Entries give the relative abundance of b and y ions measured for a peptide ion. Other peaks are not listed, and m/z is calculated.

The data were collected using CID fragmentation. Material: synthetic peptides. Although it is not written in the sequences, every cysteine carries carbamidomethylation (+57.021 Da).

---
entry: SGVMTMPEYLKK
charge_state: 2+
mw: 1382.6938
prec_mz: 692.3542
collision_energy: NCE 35
mz: [244.129, 275.208, 375.170, 388.292, 389.229, 454.749, 476.217, 505.273, 551.355, 570.793, 607.258, 619.301, 620.327, 680.398, 704.311, 777.451, 833.353, 908.491, 996.417, 1009.539, 1109.501, 1140.579, 1237.596, 1239.648]
abundance: [122, 36, 54, 30, 9, 31, 79, 25, 85, 419, 103, 5, 140, 27, 1, 999, 16, 427, 25, 554, 45, 225, 31, 7]
assignment: ["b3", "y2", "b4", "y3", "y6^2+", "y7^2+", "b5", "y8^2+", "y4", "y9^2+", "b6", "b11^2+", "y10^2+", "y5", "b7", "y6", "b8", "y7", "b9", "y8", "b10", "y9", "b11", "y10"]

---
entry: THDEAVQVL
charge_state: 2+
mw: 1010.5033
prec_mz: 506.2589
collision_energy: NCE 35
mz: [231.170, 239.114, 327.148, 354.141, 359.229, 391.177, 440.712, 458.297, 483.183, 529.334, 554.221, 653.289, 773.404, 781.348, 880.416]
abundance: [113, 2, 7, 1, 95, 82, 999, 13, 23, 4, 18, 146, 1, 304, 89]
assignment: ["y2", "b2", "b6^2+", "b3", "y3", "b7^2+", "b8^2+", "y4", "b4", "y5", "b5", "b6", "y7", "b7", "b8"]

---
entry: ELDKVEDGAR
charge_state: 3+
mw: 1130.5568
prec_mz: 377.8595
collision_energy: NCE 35
mz: [123.582, 152.092, 175.119, 209.606, 243.134, 246.156, 274.127, 293.166, 303.178, 323.661, 357.687, 358.161, 387.709, 415.201, 418.204, 443.711, 445.222, 486.256, 501.764, 547.247, 585.324, 646.315]
abundance: [1, 12, 39, 250, 11, 53, 177, 4, 252, 318, 15, 15, 211, 6, 999, 9, 309, 11, 4, 101, 1, 12]
assignment: ["y2^2+", "y3^2+", "y1", "y4^2+", "b2", "y2", "y5^2+", "b5^2+", "y3", "y6^2+", "b6^2+", "b3", "y7^2+", "b7^2+", "y4", "b8^2+", "y8^2+", "b4", "y9^2+", "y5", "b5", "y6"]

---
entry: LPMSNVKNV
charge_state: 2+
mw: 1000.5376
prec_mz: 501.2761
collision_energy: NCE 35
mz: [211.144, 230.150, 232.129, 287.171, 342.185, 360.224, 385.715, 396.208, 429.217, 442.737, 444.734, 459.293, 543.260, 573.336, 642.328, 660.367, 770.423, 791.408, 884.466, 888.461]
abundance: [62, 1, 91, 1, 39, 69, 36, 67, 32, 119, 999, 34, 24, 55, 128, 137, 283, 204, 13, 78]
assignment: ["b2", "y4^2+", "y2", "y5^2+", "b3", "y3", "b7^2+", "y7^2+", "b4", "b8^2+", "y8^2+", "y4", "b5", "y5", "b6", "y6", "b7", "y7", "b8", "y8"]

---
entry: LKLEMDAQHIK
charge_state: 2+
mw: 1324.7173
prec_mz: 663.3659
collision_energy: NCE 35
mz: [242.186, 260.197, 308.180, 355.270, 356.193, 365.694, 397.256, 401.212, 465.242, 484.313, 486.234, 525.314, 533.771, 542.776, 590.313, 596.352, 606.824, 615.353, 711.378, 730.380, 801.417, 842.419, 929.476, 971.461, 1066.535, 1084.546, 1179.619, 1212.641]
abundance: [183, 79, 4, 180, 60, 17, 61, 26, 36, 91, 51, 269, 231, 192, 361, 417, 121, 201, 235, 326, 110, 377, 96, 535, 231, 999, 197, 7]
assignment: ["b2", "y2", "b5^2+", "b3", "y6^2+", "b6^2+", "y3", "b7^2+", "b8^2+", "b4", "y8^2+", "y4", "b9^2+", "y9^2+", "b10^2+", "y5", "y10^2+", "b5", "y6", "b6", "b7", "y7", "b8", "y8", "b9", "y9", "b10", "y10"]

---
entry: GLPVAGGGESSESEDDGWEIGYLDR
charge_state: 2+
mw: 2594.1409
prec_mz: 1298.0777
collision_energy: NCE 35
mz: [367.234, 403.230, 438.271, 495.293, 552.314, 566.293, 609.336, 623.315, 734.323, 736.399, 738.378, 825.410, 842.360, 865.441, 885.876, 912.442, 929.392, 993.914, 1022.424, 1041.485, 1051.521, 1079.446, 1108.542, 1114.964, 1128.517, 1164.499, 1213.025, 1223.569, 1257.559, 1269.567, 1338.596, 1372.586, 1467.639, 1487.613, 1544.635, 1554.671, 1683.713, 1730.714, 1770.745, 1857.777, 1859.757, 1972.841, 1986.820]
abundance: [1, 21, 13, 6, 11, 21, 9, 196, 1, 139, 32, 20, 6, 133, 4, 19, 3, 6, 9, 43, 70, 51, 243, 93, 21, 9, 999, 127, 62, 14, 79, 53, 36, 90, 15, 138, 36, 38, 52, 86, 48, 71, 18]
assignment: ["b4", "y3", "b5", "b6", "b7", "y4", "b8", "y5", "y12^2+", "y6", "b9", "b10", "y14^2+", "y7", "y15^2+", "b11", "y16^2+", "y17^2+", "y18^2+", "b12", "y8", "y20^2+", "y9", "y21^2+", "b13", "y22^2+", "y23^2+", "y10", "b14", "y24^2+", "y11", "b15", "y12", "b16", "b17", "y13", "y14", "b18", "y15", "y16", "b19", "b20", "y17"]

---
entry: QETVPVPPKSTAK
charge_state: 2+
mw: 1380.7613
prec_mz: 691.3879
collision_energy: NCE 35
mz: [218.150, 258.108, 316.192, 319.198, 359.156, 364.719, 406.230, 414.253, 458.225, 462.779, 512.313, 532.293, 534.325, 555.277, 562.837, 627.359, 631.377, 654.346, 728.430, 751.398, 827.499, 848.451, 924.551, 976.546, 1023.620, 1063.578, 1124.667, 1164.626, 1235.663, 1253.710]
abundance: [5, 51, 6, 3, 44, 50, 18, 21, 72, 134, 23, 5, 10, 14, 53, 167, 23, 77, 441, 4, 26, 7, 999, 12, 70, 5, 69, 8, 36, 22]
assignment: ["y2", "b2", "y6^2+", "y3", "b3", "y7^2+", "y4", "y8^2+", "b4", "y9^2+", "y10^2+", "b10^2+", "y5", "b5", "y11^2+", "y12^2+", "y6", "b6", "y7", "b7", "y8", "b8", "y9", "b9", "y10", "b10", "y11", "b11", "b12", "y12"]

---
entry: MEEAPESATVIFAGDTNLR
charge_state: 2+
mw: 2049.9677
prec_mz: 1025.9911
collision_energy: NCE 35
mz: [288.203, 390.133, 402.246, 461.170, 503.294, 558.223, 618.321, 639.346, 675.342, 682.862, 687.265, 746.379, 747.383, 774.297, 795.910, 831.428, 845.335, 893.448, 895.950, 946.382, 960.471, 1006.532, 1045.451, 1105.600, 1158.535, 1206.648, 1277.685, 1305.603, 1364.717, 1376.640, 1433.662, 1493.759, 1548.689, 1590.812, 1649.736, 1661.849, 1763.779, 1790.892]
abundance: [8, 24, 35, 97, 106, 12, 113, 11, 419, 22, 113, 448, 175, 104, 420, 99, 221, 999, 101, 257, 30, 914, 273, 255, 340, 274, 179, 147, 209, 162, 38, 47, 56, 435, 41, 31, 17, 6]
assignment: ["y2", "b3", "y3", "b4", "y4", "b5", "y5", "y12^2+", "y6", "y13^2+", "b6", "y7", "y14^2+", "b7", "y15^2+", "y16^2+", "b8", "y8", "y17^2+", "b9", "y18^2+", "y9", "b10", "y10", "b11", "y11", "y12", "b12", "y13", "b13", "b14", "y14", "b15", "y15", "b16", "y16", "b17", "y17"]

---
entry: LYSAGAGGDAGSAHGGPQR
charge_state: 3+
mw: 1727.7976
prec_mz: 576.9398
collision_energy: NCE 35
mz: [175.119, 229.130, 277.155, 303.178, 326.170, 361.688, 364.187, 400.230, 405.204, 433.715, 435.224, 457.252, 469.234, 492.245, 514.273, 526.747, 555.258, 563.282, 583.768, 608.273, 619.287, 620.304, 636.784, 647.798, 651.332, 665.295, 677.325, 683.316, 722.369, 726.832, 792.352, 808.364, 809.401, 863.389, 866.423, 920.411, 937.460, 1007.443, 1052.487, 1078.480, 1109.508, 1166.530]
abundance: [1, 3, 100, 1, 8, 1, 36, 7, 6, 8, 15, 10, 35, 12, 28, 22, 53, 39, 39, 3, 104, 28, 2, 210, 16, 1, 1, 138, 6, 999, 7, 48, 10, 1, 5, 2, 4, 1, 1, 1, 1, 1]
assignment: ["y1", "y4^2+", "b2", "y2", "y6^2+", "y7^2+", "b3", "y3", "y8^2+", "y9^2+", "b4", "y4", "y10^2+", "b5", "y5", "y11^2+", "y12^2+", "b6", "y13^2+", "b14^2+", "y14^2+", "b7", "b15^2+", "y15^2+", "y6", "b16^2+", "b8", "y16^2+", "y7", "y17^2+", "b9", "y18^2+", "y8", "b10", "y9", "b11", "y10", "b12", "y11", "b13", "y12", "y13"]

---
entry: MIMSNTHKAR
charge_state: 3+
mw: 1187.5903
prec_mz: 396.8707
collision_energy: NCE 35
mz: [175.119, 187.629, 245.132, 246.156, 256.159, 306.682, 363.704, 376.172, 407.220, 408.181, 472.740, 507.747, 511.310, 529.282, 577.247, 612.358, 678.295, 726.401, 813.433, 815.354]
abundance: [26, 2, 95, 11, 2, 4, 9, 43, 69, 7, 999, 43, 4, 245, 19, 10, 1, 1, 1, 1]
assignment: ["y1", "y3^2+", "b2", "y2", "y4^2+", "y5^2+", "y6^2+", "b3", "y7^2+", "b7^2+", "y8^2+", "b9^2+", "y4", "y9^2+", "b5", "y5", "b6", "y6", "y7", "b7"]